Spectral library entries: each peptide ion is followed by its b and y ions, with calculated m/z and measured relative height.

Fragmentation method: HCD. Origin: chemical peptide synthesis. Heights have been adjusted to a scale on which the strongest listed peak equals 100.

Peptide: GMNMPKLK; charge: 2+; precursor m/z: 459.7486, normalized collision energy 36
• 485.345, 100 = y4
• 260.197, 36 = y2
• 303.112, 28 = b3
• 189.069, 25 = b2
• 730.428, 24 = y6
• 147.113, 18 = y1
• 616.385, 17 = y5
• 388.292, 13 = y3
• 434.153, 1 = b4
• 772.384, 1 = b7
• 431.238, 1 = y7++
• 365.718, 1 = y6++
• 243.176, 1 = y4++

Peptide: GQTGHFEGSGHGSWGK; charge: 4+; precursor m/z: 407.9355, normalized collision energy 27
• 481.885, 100 = y14+++
• 429.195, 75 = y12+++
• 534.267, 68 = y5
• 448.202, 48 = y13+++
• 436.704, 46 = y9++
• 574.760, 45 = y11++
• 186.087, 32 = b2
• 147.113, 31 = y1
• 501.225, 26 = y10++
• 408.193, 25 = y8++
• 336.167, 19 = y6++
• 204.134, 18 = y2
• 872.401, 16 = y9
• 390.214, 15 = y3
• 643.289, 14 = y12++
• 379.167, 11 = b7++
• 728.347, 9 = y7
• 671.800, 7 = y13++

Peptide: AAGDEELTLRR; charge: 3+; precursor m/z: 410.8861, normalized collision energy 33
• 544.788, 100 = y9++
• 580.307, 46 = y10++
• 458.764, 34 = y7++
• 175.119, 19 = y1
• 143.081, 15 = b2
• 516.278, 11 = y8++
• 394.243, 9 = y6++
• 329.722, 8 = y5++
• 658.436, 1 = y5
• 200.103, 1 = b3
• 273.180, 1 = y4++

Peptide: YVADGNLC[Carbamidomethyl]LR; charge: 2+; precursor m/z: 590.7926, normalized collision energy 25
• 918.446, 100 = y8
• 263.139, 36 = b2
• 847.409, 20 = y7
• 732.382, 15 = y6
• 448.234, 6 = y3
• 334.176, 5 = b3
• 561.318, 5 = y4
• 1017.515, 4 = y9
• 459.727, 4 = y8++
• 509.261, 4 = y9++
• 675.361, 3 = y5
• 449.203, 3 = b4
• 175.119, 2 = y1
• 288.203, 2 = y2
• 620.267, 1 = b6
• 424.208, 1 = y7++
• 506.225, 1 = b5
• 893.382, 1 = b8
• 366.695, 1 = y6++
• 1006.466, 1 = b9

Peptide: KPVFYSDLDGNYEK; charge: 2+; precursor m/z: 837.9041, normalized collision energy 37
• 838.394, 100 = y7
• 837.414, 100 = b7
• 610.283, 64 = y5
• 226.155, 51 = b2
• 147.113, 51 = y1
• 472.292, 50 = b4
• 1203.516, 47 = y10
• 325.223, 44 = b3
• 1350.585, 41 = y11
• 439.219, 35 = y3
• 725.310, 19 = y6
• 1040.453, 14 = y9
• 1122.547, 12 = b10

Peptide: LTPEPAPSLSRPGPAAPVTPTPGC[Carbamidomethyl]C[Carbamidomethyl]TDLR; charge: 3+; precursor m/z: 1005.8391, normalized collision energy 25
• 1288.141, 100 = y25++
• 1204.096, 52 = y23++
• 1401.189, 25 = y27++
• 1176.514, 24 = y10
• 288.203, 21 = y2
• 215.139, 20 = b2
• 588.760, 19 = y10++
• 737.345, 17 = y13++
• 978.413, 14 = y8
• 489.710, 13 = y8++
• 639.284, 11 = y11++
• 441.234, 9 = b4
• 1277.561, 7 = y11
• 1239.615, 7 = y24++
• 933.945, 6 = y18++
• 700.880, 6 = b14++
• 1055.512, 5 = y20++
• 1352.663, 5 = y26++
• 1473.682, 5 = y13
• 175.119, 4 = y1
• 312.192, 4 = b3
• 609.324, 4 = b6
• 920.502, 3 = b19++
• 1155.570, 3 = y22++
• 772.863, 2 = y14++
• 869.978, 2 = b18++
• 1376.630, 2 = y12

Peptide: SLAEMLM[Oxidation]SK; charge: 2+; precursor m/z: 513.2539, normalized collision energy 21
• 825.384, 100 = y7
• 201.123, 51 = b2
• 754.347, 27 = y6
• 625.305, 20 = y5
• 272.160, 15 = b3
• 413.196, 13 = y7++
• 494.264, 11 = y4
• 401.203, 8 = b4
• 381.180, 6 = y3
• 234.145, 4 = y2
• 469.738, 4 = y8++
• 532.244, 3 = b5
• 645.328, 2 = b6
• 792.363, 2 = b7
• 147.113, 1 = y1
• 879.395, 1 = b8
• 938.469, 1 = y8
• 313.156, 1 = y5++
• 377.677, 1 = y6++

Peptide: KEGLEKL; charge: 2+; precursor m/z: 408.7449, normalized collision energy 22
• 688.388, 100 = y6
• 557.293, 75 = b5
• 685.388, 68 = b6
• 559.345, 61 = y5
• 132.102, 55 = y1
• 260.197, 39 = y2
• 258.145, 14 = b2
• 428.250, 13 = b4
• 343.198, 12 = b6++

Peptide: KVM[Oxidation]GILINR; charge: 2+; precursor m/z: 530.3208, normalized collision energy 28
• 832.471, 100 = y7
• 685.436, 79 = y6
• 515.330, 60 = y4
• 931.539, 47 = y8
• 228.171, 30 = b2
• 466.273, 22 = y8++
• 175.119, 21 = y1
• 402.246, 21 = y3
• 375.206, 15 = b3
• 545.312, 15 = b5
• 416.739, 13 = y7++
• 289.162, 13 = y2
• 628.414, 13 = y5
• 658.396, 10 = b6
• 771.480, 6 = b7
• 885.523, 4 = b8
• 432.228, 3 = b4

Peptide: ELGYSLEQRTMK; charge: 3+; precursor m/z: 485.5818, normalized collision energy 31
• 496.763, 100 = y8++
• 606.806, 83 = y10++
• 792.403, 21 = y6
• 453.247, 20 = y7++
• 663.348, 17 = y11++
• 663.361, 17 = y5
• 578.295, 16 = y9++
• 147.113, 12 = y1
• 992.519, 10 = y8
• 396.705, 9 = y6++
• 905.487, 5 = y7
• 243.134, 5 = b2
• 332.184, 5 = y5++
• 535.302, 4 = y4
• 278.153, 3 = y2
• 589.296, 3 = b10++
• 379.201, 2 = y3
• 268.155, 1 = y4++
• 300.155, 1 = b3
• 550.251, 1 = b5

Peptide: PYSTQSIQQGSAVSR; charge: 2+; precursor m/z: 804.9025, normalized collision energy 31
• 832.427, 100 = y8
• 1032.543, 98 = y10
• 1348.682, 81 = y13
• 261.123, 63 = b2
• 704.369, 56 = y7
• 945.511, 55 = y9
• 348.155, 48 = b3
• 1160.602, 46 = y11
• 576.310, 46 = y6
• 1261.650, 36 = y12
• 262.151, 25 = y2
• 577.262, 21 = b5
• 175.119, 19 = y1
• 664.294, 15 = b6
• 1511.745, 15 = y14
• 449.203, 13 = b4
• 519.289, 11 = y5
• 432.257, 11 = y4
• 361.219, 8 = y3
• 777.378, 7 = b7

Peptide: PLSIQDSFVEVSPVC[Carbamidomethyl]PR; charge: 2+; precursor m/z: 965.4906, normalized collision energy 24
• 715.356, 100 = y6
• 628.324, 73 = y5
• 943.467, 65 = y8
• 1215.626, 41 = b11
• 1042.535, 39 = y9
• 814.424, 31 = y7
• 987.515, 28 = b9
• 654.346, 28 = b6
• 1391.662, 27 = y12
• 1302.658, 25 = b12
• 432.202, 22 = y3
• 1276.635, 21 = y11
• 298.176, 20 = b3
• 1519.721, 20 = y13
• 1116.557, 19 = b10
• 539.319, 18 = b5
• 272.172, 18 = y2
• 1189.603, 16 = y10
• 888.446, 16 = b8
• 411.260, 11 = b4
• 211.144, 9 = b2
• 741.378, 9 = b7
• 860.422, 5 = y15++
• 1498.779, 5 = b14
• 1719.837, 3 = y15
• 175.119, 2 = y1
• 760.364, 1 = y13++